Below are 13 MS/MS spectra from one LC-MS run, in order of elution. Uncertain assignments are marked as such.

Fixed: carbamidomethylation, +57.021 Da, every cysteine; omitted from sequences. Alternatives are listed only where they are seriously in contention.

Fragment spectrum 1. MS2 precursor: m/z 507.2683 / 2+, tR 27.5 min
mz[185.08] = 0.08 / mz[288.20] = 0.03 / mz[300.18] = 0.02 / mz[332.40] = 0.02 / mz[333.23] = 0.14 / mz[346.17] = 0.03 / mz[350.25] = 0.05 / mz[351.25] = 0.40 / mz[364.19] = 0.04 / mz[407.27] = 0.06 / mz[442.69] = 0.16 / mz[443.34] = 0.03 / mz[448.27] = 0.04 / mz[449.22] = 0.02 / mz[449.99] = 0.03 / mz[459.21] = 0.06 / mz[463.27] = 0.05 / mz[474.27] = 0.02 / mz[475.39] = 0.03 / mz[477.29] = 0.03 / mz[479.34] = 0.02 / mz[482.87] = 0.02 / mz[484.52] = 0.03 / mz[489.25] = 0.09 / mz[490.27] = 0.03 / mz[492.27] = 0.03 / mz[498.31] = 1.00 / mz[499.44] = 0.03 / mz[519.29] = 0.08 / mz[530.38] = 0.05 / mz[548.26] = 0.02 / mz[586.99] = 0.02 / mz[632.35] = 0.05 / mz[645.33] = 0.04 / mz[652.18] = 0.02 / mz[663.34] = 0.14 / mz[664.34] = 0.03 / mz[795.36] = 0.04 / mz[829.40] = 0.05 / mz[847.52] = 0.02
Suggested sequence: EAYLADR[+10.0083]R[+10.0083] (99%)
Calculated mass: 1012.5205 Da
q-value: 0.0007
Protein: 2,3-bisphosphoglycerate-dependent phosphoglycerate mutase (gpmA, A6QJQ5)
Organism: Staphylococcus aureus
Interpreted peaks:
precursor-H2O++	498.31
y2	351.25
y7++	442.69
b6	663.34
y2-H2O	333.23
y1	185.08
y4-H2O	519.29
b4-H2O	459.21
y6++	407.27
y5-H2O	632.35
b7	829.40
y3-H2O	448.27
y6-H2O	795.36
b3	364.19
b6-H2O	645.33
b3-H2O	346.17
b6 M+1	664.34
b4	477.29
b5	548.26

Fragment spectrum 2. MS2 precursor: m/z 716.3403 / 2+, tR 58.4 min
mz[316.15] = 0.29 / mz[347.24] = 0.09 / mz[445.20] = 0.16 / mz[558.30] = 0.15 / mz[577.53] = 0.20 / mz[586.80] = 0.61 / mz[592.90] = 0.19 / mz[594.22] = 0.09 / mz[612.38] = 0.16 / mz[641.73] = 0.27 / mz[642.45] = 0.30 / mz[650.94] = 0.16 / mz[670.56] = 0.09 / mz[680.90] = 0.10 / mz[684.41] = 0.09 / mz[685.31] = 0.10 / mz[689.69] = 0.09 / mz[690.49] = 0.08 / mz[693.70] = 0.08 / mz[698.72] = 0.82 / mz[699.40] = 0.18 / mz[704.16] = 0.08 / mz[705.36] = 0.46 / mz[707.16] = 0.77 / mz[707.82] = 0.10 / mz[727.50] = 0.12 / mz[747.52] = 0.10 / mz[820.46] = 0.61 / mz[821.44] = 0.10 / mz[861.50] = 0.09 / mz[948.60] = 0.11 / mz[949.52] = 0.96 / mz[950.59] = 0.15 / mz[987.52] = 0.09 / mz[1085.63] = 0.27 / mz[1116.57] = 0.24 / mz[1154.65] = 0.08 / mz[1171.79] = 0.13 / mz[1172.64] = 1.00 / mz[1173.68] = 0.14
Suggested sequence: MQSK[+8.0142]EDFIEMR[+10.0083] (99%)
Calculated mass: 1430.6653 Da
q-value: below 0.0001
Protein: Serine-protein kinase RsbW (rsbW, A6QIR1)
Organism: Staphylococcus aureus
Interpreted peaks:
y9	1172.64
y7	949.52
precursor-H2O++	707.16
y9++	586.80
y6	820.46
y5	705.36
y2	316.15
y8	1085.63
b9	1116.57
a6	699.40
y10++	650.94
y3	445.20
b5	612.38
y4	558.30
y7 M+1	950.59
y9 M+1	1173.68
b6	727.50
y6 M+1	821.44
b3	347.24
b8	987.52
y9-H2O	1154.65

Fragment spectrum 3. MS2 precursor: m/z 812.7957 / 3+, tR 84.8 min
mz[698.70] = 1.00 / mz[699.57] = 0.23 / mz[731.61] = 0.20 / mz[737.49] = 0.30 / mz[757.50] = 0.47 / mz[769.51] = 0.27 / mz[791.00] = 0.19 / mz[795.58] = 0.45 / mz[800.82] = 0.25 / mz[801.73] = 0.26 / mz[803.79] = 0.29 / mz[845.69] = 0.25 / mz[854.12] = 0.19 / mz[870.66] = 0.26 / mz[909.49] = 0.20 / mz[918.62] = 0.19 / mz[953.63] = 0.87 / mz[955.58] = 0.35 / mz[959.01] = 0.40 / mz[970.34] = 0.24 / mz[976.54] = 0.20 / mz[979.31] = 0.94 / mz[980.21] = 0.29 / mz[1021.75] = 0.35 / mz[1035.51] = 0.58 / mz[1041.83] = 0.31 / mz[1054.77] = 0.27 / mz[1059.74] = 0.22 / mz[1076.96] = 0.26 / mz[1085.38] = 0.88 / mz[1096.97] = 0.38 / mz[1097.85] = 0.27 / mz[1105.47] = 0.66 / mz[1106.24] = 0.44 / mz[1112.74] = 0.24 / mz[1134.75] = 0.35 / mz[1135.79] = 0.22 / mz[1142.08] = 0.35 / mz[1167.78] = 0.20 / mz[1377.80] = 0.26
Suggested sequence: IIEENR[+10.0083]QQIQDTLNK[+8.0142]DIVIK[+8.0142] (99%)
Calculated mass: 2435.3594 Da
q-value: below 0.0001
Protein: Homoserine dehydrogenase (metL, A0A0H3K8E1)
Organism: Staphylococcus aureus
Interpreted peaks:
b16++	979.31
b18++	1085.38
b17++	1035.51
y8	959.01
b8	1021.75
b9	1134.75
b19++	1142.08
b11	1377.80
y7	845.69
b16-H2O++	970.34
b9 M+1	1135.79
y9	1059.74
y6	731.61
y16++	976.54

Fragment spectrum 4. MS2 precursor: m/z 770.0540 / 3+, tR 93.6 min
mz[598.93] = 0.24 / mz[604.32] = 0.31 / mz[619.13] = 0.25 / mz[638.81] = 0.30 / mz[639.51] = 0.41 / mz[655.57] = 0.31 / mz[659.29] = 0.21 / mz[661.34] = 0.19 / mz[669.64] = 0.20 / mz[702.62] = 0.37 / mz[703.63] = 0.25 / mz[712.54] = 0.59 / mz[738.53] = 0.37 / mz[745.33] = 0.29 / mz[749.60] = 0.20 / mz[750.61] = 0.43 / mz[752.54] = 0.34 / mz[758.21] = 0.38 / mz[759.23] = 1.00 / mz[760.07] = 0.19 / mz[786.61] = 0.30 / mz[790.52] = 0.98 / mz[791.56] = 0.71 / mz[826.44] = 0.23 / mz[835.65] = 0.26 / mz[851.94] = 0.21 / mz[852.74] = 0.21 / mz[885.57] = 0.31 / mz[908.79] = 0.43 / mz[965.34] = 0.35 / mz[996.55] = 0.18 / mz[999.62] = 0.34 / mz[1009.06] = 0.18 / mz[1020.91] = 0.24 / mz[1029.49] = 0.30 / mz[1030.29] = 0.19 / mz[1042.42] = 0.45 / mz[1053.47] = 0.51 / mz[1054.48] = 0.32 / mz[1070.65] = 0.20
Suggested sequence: SYELLNHDHSLNFVGNIEAK[+8.0142] (99%)
Calculated mass: 2307.1375 Da
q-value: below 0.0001
Protein: Phosphate acyltransferase (plsX, A6QGC9)
Organism: Staphylococcus aureus
Interpreted peaks:
b12++	712.54
b18++	1042.42
y16++	908.79
y6	639.51
y7	738.53
y17++	965.34
y9	999.62
b11++	655.57
y8	885.57
y18++	1029.49
b14++	835.65
b10++	598.93
b14-H2O++	826.44
y15++	851.94

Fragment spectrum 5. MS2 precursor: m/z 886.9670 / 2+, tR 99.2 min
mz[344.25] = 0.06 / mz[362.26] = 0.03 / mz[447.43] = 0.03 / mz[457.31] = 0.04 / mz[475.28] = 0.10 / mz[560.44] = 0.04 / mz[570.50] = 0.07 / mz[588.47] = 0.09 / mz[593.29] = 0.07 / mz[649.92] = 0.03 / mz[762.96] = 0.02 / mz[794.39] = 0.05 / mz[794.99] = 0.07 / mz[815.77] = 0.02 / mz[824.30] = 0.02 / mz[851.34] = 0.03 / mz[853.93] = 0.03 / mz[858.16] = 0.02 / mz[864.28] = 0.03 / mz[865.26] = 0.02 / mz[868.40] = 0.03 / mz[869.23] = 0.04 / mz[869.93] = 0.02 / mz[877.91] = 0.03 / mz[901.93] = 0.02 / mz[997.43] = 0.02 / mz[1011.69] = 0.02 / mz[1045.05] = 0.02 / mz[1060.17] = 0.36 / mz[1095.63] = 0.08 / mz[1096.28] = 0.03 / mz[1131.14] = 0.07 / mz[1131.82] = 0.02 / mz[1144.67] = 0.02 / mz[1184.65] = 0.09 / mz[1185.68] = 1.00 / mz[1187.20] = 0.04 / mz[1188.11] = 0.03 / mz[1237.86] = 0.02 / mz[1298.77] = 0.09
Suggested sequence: FTIIIPTCNNEATIR[+10.0083] (85%)
Calculated mass: 1771.9166 Da
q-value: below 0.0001
Protein: Putative glycosyltransferase TagX (tagX, A0A0H3K7C0)
Organism: Staphylococcus aureus
Interpreted peaks:
y10	1185.68
b4	475.28
y11	1298.77
b5	588.47
y10++	593.29
b5-H2O	570.50
b3-H2O	344.25
a5	560.44
b4-H2O	457.31
a4	447.43
y11++	649.92
b3	362.26

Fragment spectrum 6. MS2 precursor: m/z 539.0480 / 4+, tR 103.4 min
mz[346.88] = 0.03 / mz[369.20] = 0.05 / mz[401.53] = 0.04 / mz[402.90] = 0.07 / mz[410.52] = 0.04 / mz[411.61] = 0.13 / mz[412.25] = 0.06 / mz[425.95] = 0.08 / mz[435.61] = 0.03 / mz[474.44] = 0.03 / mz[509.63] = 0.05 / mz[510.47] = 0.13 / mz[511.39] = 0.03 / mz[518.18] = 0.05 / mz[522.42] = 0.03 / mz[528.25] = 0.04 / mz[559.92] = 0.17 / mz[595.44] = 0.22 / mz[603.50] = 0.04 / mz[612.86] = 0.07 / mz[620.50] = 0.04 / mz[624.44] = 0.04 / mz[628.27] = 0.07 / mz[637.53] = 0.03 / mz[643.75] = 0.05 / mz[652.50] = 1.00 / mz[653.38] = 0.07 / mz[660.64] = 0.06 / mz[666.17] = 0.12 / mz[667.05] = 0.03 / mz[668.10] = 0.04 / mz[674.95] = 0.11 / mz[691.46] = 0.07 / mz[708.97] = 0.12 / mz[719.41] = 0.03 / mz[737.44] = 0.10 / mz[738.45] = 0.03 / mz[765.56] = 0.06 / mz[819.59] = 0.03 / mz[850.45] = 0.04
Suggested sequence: unidentified

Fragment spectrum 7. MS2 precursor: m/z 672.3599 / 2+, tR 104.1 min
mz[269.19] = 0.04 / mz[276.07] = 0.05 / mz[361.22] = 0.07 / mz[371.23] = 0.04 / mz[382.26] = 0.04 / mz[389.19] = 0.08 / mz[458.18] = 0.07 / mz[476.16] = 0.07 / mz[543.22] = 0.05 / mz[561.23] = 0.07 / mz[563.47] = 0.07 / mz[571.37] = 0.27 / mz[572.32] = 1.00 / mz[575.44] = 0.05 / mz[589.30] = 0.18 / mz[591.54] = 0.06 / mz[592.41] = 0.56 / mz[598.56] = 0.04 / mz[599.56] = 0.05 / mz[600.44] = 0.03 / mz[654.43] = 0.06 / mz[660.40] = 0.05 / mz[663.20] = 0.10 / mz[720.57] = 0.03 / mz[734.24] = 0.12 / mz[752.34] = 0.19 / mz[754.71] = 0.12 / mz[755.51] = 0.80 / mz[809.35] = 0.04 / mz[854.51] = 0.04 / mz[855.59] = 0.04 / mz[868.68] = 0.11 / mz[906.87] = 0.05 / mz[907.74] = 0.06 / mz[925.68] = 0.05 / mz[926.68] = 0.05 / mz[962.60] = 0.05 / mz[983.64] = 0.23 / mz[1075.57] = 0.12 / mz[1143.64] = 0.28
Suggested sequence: SICDIYPLLNK[+8.0142] (99%)
Calculated mass: 1342.7046 Da
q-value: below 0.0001
Protein: Cmp binding factor 1 (NWMN_1734, A0A0H3KHB0)
Organism: Staphylococcus aureus
Interpreted peaks:
y9++	572.32
y6	755.51
y5	592.41
y9	1143.64
b5-H2O	571.37
y8	983.64
b6	752.34
b5	589.30
b6-H2O	734.24
b9	1075.57
y7	868.68
precursor-H2O++	663.20
a5	561.23
b4-H2O	458.18
b3	361.22
b4	476.16
b8	962.60
y5-NH3	575.44
y2	269.19
y3	382.26

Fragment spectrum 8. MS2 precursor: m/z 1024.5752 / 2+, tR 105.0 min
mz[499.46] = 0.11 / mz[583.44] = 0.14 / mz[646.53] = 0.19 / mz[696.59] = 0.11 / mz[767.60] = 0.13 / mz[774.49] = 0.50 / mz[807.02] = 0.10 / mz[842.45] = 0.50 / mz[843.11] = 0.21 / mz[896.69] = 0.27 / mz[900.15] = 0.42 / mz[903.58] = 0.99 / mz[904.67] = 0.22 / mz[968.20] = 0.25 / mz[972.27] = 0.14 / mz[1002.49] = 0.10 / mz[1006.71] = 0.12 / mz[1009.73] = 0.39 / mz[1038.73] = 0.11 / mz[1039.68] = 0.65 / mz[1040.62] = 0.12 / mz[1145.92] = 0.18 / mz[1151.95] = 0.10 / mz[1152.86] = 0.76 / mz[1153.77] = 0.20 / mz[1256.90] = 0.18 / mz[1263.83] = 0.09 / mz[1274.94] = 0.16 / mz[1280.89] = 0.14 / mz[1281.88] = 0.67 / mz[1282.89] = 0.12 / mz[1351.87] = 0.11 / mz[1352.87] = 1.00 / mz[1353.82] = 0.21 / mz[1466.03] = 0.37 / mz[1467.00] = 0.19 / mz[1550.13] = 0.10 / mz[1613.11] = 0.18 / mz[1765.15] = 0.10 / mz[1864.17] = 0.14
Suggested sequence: IK[+8.0142]DAFLAELK[+8.0142]EQFSQVR[+10.0083] (99%)
Calculated mass: 2047.1312 Da
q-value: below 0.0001
Protein: Putative aldehyde dehydrogenase (SAV2122, Q99SD6)
Organism: Staphylococcus aureus
Interpreted peaks:
y11	1352.87
y7	903.58
y9	1152.86
y10	1281.88
y8	1039.68
y14++	842.45
y6	774.49
y15++	900.15
b9	1009.73
y12	1466.03
b8	896.69
y16++	968.20
y7 M+1	904.67
y11 M+1	1353.82
y9 M+1	1153.77
y5	646.53
y12 M+1	1467.00
b10	1145.92
y13	1613.11
b11-H2O	1256.90
b11	1274.94
b16	1864.17
b5	583.44
b7	767.60
y10 M+1	1282.89
y8 M+1	1040.62
b6	696.59
y4	499.46
y13++	807.02
b15	1765.15
b13	1550.13
y10-H2O	1263.83

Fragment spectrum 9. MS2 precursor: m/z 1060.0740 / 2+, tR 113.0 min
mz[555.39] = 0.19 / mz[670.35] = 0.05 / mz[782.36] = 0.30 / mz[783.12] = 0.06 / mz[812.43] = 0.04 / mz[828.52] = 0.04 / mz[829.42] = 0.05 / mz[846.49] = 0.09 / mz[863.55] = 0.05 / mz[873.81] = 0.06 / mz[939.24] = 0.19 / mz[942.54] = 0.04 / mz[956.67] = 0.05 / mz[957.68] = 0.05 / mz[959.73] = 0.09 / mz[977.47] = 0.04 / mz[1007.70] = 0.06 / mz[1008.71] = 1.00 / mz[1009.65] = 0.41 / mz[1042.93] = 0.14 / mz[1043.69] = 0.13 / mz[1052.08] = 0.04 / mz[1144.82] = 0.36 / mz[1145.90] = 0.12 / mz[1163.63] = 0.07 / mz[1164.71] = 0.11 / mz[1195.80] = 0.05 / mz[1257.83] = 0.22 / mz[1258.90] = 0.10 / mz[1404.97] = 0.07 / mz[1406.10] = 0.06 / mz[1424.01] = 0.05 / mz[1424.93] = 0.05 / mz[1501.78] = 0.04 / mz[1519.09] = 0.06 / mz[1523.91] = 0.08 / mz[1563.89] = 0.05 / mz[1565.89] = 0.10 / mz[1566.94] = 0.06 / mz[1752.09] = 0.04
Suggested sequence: no reliable match

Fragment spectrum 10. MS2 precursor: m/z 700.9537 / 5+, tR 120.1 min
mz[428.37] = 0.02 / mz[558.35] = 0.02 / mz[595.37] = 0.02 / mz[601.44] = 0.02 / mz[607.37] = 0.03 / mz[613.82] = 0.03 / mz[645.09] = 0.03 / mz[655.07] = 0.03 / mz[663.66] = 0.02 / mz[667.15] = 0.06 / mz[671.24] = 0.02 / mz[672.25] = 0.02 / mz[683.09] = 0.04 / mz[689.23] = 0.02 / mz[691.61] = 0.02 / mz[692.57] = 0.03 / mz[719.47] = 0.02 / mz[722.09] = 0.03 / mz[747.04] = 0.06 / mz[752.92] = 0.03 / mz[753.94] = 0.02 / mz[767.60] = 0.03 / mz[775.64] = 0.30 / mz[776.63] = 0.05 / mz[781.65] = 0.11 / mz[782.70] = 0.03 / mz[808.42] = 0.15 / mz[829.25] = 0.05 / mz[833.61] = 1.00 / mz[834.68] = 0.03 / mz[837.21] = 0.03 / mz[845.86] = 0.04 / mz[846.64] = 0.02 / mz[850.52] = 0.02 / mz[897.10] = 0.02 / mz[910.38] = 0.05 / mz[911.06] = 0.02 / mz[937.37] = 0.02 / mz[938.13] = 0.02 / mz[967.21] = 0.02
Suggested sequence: GITMDVSQDAK[+8.0142]DWLIEEGYDEELGAR[+10.0083]PLR[+10.0083]R[+10.0083] (90%)
Calculated mass: 3499.7275 Da
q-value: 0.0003
Protein: ATP-dependent Clp protease ATP-binding subunit ClpL (clpL, Q99R88)
Organism: Staphylococcus aureus
Interpreted peaks:
y13++	781.65
y16++	967.21

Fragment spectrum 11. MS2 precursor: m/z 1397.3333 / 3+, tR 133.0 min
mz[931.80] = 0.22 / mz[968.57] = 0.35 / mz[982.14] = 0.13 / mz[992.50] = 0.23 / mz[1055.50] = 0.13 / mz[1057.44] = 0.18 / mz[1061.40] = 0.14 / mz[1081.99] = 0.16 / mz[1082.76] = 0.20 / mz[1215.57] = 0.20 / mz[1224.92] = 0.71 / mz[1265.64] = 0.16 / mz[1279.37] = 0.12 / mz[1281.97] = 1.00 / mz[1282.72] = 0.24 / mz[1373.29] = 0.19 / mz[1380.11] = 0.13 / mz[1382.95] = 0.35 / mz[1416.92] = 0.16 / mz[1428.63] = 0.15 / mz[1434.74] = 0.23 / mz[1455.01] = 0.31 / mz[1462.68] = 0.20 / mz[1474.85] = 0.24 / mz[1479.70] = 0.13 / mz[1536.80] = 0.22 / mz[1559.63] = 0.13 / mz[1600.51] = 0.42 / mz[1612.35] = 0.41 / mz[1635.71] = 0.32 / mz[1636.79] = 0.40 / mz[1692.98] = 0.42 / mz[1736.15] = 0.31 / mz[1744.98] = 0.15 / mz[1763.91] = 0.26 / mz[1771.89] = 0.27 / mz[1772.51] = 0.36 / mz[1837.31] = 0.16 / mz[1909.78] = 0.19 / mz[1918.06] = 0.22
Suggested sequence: AGEVYEASNAQYFVVDPVMVCK[+8.0142]GEDEVLNPGNTEAMIK[+8.0142] (40%) or PGTGAYPLRGHNNVQGCSDIGSMPDKITGYQSIEADDIR (15%)
More than one sequence is compatible with the scan.
Interpreted peaks (top candidate):
y23++	1281.97
y9	968.57
y29++	1635.71
y31++	1736.15
b10	992.50
y10	1082.76
b12-H2O	1265.64

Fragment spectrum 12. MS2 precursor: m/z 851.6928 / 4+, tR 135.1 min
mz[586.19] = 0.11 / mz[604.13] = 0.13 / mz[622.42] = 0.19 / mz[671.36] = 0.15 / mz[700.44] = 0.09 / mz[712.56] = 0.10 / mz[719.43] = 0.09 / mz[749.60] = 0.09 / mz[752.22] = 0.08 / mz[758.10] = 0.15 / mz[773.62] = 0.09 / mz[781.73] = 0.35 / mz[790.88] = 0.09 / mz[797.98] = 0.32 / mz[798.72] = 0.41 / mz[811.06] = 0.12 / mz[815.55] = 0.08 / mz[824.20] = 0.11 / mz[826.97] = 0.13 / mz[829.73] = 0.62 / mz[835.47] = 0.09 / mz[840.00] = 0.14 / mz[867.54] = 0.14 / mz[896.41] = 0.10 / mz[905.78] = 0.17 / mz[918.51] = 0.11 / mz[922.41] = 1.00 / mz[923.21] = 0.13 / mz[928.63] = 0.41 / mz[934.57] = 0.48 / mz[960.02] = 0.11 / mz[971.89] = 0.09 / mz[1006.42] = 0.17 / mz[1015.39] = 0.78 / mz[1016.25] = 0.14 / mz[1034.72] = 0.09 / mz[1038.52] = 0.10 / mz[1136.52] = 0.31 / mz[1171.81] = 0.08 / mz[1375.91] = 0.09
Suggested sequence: GATCTISNIGSAGGQWFTPVINHPEVAILGIGR[+10.0083] (90%)
Calculated mass: 3402.7382 Da
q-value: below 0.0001
Interpreted peaks:
y17++	922.41
y18++	1015.39
y24+++	829.73
y27+++	934.57
b16++ or y22+++	781.73
y15++	797.98
y21++	1136.52
y21+++	758.10
b6	604.13
b9	918.51
b6-H2O or y11++	586.19
b18-H2O++	896.41
y14++	749.60
y10	1034.72
y11 or y22++	1171.81

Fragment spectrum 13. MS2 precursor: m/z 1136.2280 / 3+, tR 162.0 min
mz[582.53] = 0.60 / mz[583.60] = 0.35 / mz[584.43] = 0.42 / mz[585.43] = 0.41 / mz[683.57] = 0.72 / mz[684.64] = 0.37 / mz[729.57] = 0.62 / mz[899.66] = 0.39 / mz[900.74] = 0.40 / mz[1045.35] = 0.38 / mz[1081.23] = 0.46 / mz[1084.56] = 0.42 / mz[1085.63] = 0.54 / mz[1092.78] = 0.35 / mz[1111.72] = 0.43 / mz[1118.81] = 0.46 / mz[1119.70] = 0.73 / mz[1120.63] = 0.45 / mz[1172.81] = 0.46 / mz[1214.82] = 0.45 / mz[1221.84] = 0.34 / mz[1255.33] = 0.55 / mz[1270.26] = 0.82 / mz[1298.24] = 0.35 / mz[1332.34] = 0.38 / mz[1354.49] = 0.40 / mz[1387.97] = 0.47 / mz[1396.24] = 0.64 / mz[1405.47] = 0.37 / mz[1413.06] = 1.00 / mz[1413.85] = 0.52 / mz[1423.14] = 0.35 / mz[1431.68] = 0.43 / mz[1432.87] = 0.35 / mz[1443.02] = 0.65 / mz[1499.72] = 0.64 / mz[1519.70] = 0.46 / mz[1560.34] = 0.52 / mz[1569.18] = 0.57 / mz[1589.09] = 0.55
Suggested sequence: FHTDVMGDVTTNIGVITYDNENAGLFGINLR[+10.0083] (60%)
Interpreted peaks:
y13	1443.02
y6	729.57
y5	582.53
b13	1431.68
y10	1084.56
y8	899.66
y19++	1045.35
b13 M+1	1432.87

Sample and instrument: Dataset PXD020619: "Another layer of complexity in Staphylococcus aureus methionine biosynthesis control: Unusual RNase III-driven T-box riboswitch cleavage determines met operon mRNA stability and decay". Sample species: Staphylococcus aureus subsp. aureus str. Newman. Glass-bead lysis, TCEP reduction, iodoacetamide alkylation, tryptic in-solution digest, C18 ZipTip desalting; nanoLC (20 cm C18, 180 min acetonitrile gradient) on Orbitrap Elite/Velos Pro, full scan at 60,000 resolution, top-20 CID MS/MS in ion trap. The proteins had been digested by trypsin. MS/MS fragmentation: CID. The fragment scans are low resolution (about ±0.5 m/z).